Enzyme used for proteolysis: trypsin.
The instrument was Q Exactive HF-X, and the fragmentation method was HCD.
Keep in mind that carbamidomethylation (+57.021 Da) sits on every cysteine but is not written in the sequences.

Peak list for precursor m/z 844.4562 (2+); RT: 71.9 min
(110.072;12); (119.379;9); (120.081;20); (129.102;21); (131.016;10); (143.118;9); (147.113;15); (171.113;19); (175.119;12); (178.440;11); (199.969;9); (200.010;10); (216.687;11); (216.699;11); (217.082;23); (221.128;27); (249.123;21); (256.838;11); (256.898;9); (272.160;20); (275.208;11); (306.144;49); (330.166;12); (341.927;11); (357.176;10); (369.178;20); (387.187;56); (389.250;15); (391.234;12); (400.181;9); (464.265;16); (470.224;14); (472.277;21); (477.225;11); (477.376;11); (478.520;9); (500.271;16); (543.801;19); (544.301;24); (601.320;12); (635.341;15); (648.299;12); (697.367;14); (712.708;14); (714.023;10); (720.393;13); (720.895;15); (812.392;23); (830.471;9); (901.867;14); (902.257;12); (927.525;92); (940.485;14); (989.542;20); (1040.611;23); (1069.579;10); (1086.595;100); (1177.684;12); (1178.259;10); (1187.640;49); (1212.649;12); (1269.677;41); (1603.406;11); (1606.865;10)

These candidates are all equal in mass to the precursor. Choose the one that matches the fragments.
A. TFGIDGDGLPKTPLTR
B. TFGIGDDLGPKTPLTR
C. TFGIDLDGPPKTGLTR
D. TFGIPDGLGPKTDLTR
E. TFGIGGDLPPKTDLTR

It's E: TFGIGGDLPPKTDLTR. b and y ions matched: 7 for A, 8 for B, 7 for C, 8 for D and 13 for E.

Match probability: 99%
Fragment matches: 120.081 = imm. F, 175.119 = y1, 221.128 = a2, 249.123 = b2, 306.144 = b3, 330.166 = internal TDL, 389.250 = y3, 464.265 = y8(2+), 635.341 = y12(2+), 648.299 = b7, 720.393 = y14(2+), 720.895 = y14(2+) M+1, 830.471 = y7, 927.525 = y8, 1040.611 = y9, 1212.649 = y11, 1269.677 = y12